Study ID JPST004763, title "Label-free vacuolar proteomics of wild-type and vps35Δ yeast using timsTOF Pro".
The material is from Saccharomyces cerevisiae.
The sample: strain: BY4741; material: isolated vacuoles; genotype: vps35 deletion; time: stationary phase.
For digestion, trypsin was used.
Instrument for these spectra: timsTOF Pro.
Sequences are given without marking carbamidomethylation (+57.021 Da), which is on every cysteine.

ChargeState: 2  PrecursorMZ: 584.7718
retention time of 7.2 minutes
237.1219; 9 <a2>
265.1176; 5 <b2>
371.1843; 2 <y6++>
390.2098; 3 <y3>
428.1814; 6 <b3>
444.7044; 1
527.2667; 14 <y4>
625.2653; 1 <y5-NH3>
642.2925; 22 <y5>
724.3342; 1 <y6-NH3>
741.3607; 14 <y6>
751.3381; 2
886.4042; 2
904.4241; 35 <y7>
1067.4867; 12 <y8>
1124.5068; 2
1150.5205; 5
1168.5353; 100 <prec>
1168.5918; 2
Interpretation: TYYVDHNTR
Confidence in the match: confident, 99%
Mods: none; Molecular formula: C51H73N15O17; Calculated mass: 1167.5309 Da; Bonds covered: 6 of 8; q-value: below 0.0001; From protein: E3 ubiquitin-protein ligase RSP5 (RSP5, P39940); Position in protein: 245-253